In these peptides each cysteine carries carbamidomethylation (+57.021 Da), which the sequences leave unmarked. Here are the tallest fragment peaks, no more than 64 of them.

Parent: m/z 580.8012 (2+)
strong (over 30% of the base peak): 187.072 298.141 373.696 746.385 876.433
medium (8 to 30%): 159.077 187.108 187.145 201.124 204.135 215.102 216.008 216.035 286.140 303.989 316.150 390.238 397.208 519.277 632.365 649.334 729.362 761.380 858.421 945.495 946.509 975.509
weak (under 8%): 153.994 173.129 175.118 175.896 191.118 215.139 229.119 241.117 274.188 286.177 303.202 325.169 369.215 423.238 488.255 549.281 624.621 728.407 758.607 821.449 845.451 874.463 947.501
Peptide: DVTVPPETFR
Confidence in the match: 99%
Bond coverage: 6 of 9; Organism: Danio rerio; Stretches of unproven order: D1-V2, P6-E7, T8-F9
Fragment assignments:
- VT-CO internal, 173.129
- y1, 175.118
- a2, 187.108
- VT internal, 201.124
- b2, 215.102
- b3-H2O, 298.141
- b3, 316.150
- y5++, 325.169
- y6++, 373.696
- b4-H2O, 397.208
- y3, 423.238
- y5, 649.334
- y6-NH3, 729.362
- y6, 746.385
- y7, 845.451
- y8, 946.509
Probably co-isolated: DAVEDLESVGK (2+), giving b2 187.072, y2 204.135, b3 286.140, y3 303.202, y4 390.238, y5 519.277, y6 632.365, y8 876.433

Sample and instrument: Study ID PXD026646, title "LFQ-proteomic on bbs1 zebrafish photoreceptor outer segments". This one is from Danio rerio. Outer segments isolated from dissected retinae, sucrose gradient enrichment, iST kit digestion (trypsin), iRT spike-in; nanoLC C18 (M-Class) on Q Exactive HF-X, DDA top20 HCD, label-free quantification. Experimental condition: material: photoreceptor outer segments (retina); genotype: bbs1 knockout; time: adult, 5 months; extract: sucrose gradient enriched outer segments. Digest: trypsin. The technique used to fragment the peptides was HCD.